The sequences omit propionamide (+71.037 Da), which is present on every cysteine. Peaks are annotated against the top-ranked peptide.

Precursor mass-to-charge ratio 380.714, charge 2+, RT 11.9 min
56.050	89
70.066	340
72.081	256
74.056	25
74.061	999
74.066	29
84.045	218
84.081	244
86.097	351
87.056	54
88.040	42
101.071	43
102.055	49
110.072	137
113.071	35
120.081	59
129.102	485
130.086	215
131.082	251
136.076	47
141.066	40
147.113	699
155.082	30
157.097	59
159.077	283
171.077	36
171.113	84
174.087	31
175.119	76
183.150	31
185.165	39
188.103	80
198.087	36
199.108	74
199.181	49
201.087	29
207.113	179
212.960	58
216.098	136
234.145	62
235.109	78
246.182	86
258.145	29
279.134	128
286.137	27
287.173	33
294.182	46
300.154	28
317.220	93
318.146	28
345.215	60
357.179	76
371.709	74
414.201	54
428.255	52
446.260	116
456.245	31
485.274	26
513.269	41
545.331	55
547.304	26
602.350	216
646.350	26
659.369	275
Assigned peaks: 147.113 [y1 +K], 246.182 [y2 +V], 317.220 [y3 +A], 446.260 [y4 +E], 545.331 [y5 +V], 602.350 [y6 +G], 659.369 [y7 +G], 159.077 [b2 +TG], 216.098 [b3 +G], 129.102 [y1-H2O], 130.086 [y1-NH3], 428.255 [y4-H2O], 141.066 [b2-H2O], 198.087 [b3-H2O], 74.061 [a1], 131.082 [a2], 188.103 [a3], 371.709 [prec-H2O++], 157.097 [internal GV], 171.113 [internal AV], 201.087 [internal EA], 286.137 [internal GVE], 300.154 [internal VEA], 357.179 [internal GVEA], 72.081 [immonium V], 84.045 [immonium E-H2O], 84.081 [immonium K-NH3], 102.055 [immonium E]
Match: TGGVEAVK
Confidence: high
Competing matches: none found
Modified residues: none
Chemical formula: C32H57N9O12
Theoretical neutral mass: 759.4127 Da
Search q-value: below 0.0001
Precursor neutral mass: 759.413 Da
Order not fixed by the main ion series: none

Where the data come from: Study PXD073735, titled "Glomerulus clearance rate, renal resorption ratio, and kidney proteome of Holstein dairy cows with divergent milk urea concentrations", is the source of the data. Organism(s): Bos taurus. Sample details: strain: German Holstein; material: kidney cortex and medulla; medium: total mixed ration, 15% crude protein. The proteins underwent trypsin digestion. The mass spectrometer was Q Exactive HF.